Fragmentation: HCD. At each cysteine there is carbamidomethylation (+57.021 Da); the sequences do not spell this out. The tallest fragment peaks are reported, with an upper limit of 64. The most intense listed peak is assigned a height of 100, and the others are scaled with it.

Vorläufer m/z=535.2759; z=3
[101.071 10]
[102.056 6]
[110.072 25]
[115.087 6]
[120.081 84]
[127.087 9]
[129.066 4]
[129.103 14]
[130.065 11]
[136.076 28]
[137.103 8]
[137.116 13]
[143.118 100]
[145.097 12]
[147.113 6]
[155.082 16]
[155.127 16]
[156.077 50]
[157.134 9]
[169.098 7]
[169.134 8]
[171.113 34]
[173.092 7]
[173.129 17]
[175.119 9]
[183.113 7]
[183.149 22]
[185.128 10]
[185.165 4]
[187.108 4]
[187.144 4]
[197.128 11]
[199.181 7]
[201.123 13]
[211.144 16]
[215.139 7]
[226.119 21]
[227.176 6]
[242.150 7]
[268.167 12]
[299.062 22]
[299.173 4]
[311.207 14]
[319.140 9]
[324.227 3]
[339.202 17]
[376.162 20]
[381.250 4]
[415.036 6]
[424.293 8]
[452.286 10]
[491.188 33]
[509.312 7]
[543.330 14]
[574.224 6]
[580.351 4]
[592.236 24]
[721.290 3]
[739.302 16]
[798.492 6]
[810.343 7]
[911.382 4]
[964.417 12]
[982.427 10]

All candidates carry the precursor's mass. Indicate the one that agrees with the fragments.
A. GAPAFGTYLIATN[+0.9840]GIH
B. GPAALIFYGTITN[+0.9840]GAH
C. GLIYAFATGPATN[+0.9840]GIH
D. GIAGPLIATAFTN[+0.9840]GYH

The answer is D, GIAGPLIATAFTN[+0.9840]GYH. b and y ions matched: 3 for A, 3 for B, 2 for C and 13 for D.

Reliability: secure, 99%
Fragment matches:
- a2, 143.118
- Imm-F, 120.081
- y1, 156.077
- b2, 171.113
- y4, 491.188
- Imm-Y, 136.076
- Imm-H, 110.072
- y5, 592.236
- int(PL-CO), 183.149
- int(AGP), 226.119
- y3, 376.162
- int(IAGP), 339.202
- y6, 739.302
- int(PL), 211.144
- int(GP), 155.082
- y9-H2O, 964.417
- int(AT-CO), 145.097
- int(GPL), 268.167
- y9, 982.427
- int(IA), 185.128
- int(AG-CO), 101.071
- int(IA-CO), 157.134
- y2, 319.140
- int(GP-CO), 127.087
- int(LI-CO), 199.181
- y7, 810.343
- b3, 242.150
- b6, 509.312
- int(AT), 173.092
- int(LI), 227.176
- y5-H2O, 574.224
- int(AG), 129.066
- y8, 911.382
- int(GPLI), 381.250
- b4, 299.173
- int(PLI), 324.227
- y6-H2O, 721.290